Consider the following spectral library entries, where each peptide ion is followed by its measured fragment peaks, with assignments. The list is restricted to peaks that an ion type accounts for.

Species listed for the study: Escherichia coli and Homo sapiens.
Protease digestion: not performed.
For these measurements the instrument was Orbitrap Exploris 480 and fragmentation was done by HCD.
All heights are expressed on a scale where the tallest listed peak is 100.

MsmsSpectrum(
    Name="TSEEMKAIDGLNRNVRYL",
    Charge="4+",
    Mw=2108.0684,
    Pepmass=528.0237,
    peaks=[(136.076, 21, "immonium Y"), (161.092, 38, "a2"), (171.076, 9, "b2-H2O"), (189.087, 38, "b2"), (200.140, 7, "internal KA"), (217.082, 18, "internal SE"), (228.135, 8, "internal LN"), (231.097, 7, "internal EE-CO"), (259.092, 10, "internal EE"), (346.125, 15, "internal SEE"), (511.298, 6, "y13+++"), (552.817, 65, "y9++"), (554.973, 10, "y14+++"), (597.987, 8, "y15+++"), (610.331, 54, "y10++"), (641.003, 21, "y16+++"), (666.874, 42, "y11++"), (670.015, 55, "y17+++"), (702.391, 100, "y12++"), (766.439, 50, "y13++"), (831.959, 31, "y14++"), (896.484, 19, "y15++")]
)
Certainty: 99%

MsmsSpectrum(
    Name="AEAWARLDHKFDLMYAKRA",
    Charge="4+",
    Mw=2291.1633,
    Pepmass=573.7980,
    peaks=[(110.071, 28, "immonium H"), (120.081, 26, "immonium F"), (136.076, 43, "immonium Y"), (159.093, 24, "immonium W"), (173.092, 100, "a2"), (201.087, 67, "b2"), (266.159, 5, "internal HK"), (272.124, 9, "b3"), (304.680, 11, "y5++"), (374.251, 15, "y3"), (426.743, 6, "y7++"), (445.289, 39, "y4"), (460.580, 14, "y11+++"), (557.791, 10, "y9++"), (608.352, 74, "y5"), (612.328, 10, "y15+++"), (621.833, 19, "y10++"), (674.358, 25, "y16+++"), (685.338, 5, "b6"), (690.366, 19, "y11++"), (698.037, 67, "y17+++"), (720.856, 9, "b12++"), (735.041, 6, "b18+++"), (735.381, 14, "b18+++ isotope"), (739.393, 36, "y6"), (741.050, 17, "y18+++"), (741.385, 33, "y18+++ isotope"), (777.397, 12, "b13++"), (852.475, 26, "y7"), (913.451, 26, "b8"), (967.504, 31, "y8"), (1050.514, 6, "b9"), (1114.571, 41, "y9")]
)
Certainty: 99%

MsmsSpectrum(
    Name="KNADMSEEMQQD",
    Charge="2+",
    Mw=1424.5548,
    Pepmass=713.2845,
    peaks=[(134.045, 9, "y1"), (186.088, 8, "internal NA"), (244.093, 58, "y2-H2O"), (245.076, 56, "y2-NH3"), (257.125, 8, "internal QQ"), (260.107, 20, "internal MQ"), (262.104, 41, "y2"), (346.124, 11, "internal SEE"), (372.156, 16, "y3-H2O"), (373.135, 22, "y3-NH3"), (388.166, 6, "internal MQQ"), (390.162, 8, "y3"), (429.209, 12, "b4"), (453.189, 8, "b8++"), (477.166, 9, "internal MSEE"), (504.179, 7, "y4-NH3"), (560.248, 21, "b5"), (647.283, 15, "b6"), (776.324, 30, "b7"), (887.360, 13, "b8-H2O"), (905.368, 100, "b8"), (1018.393, 6, "b9-H2O"), (1019.390, 9, "b9-NH3"), (1036.404, 47, "b9"), (1147.442, 8, "b10-NH3"), (1164.465, 32, "b10")]
)
Certainty: 99%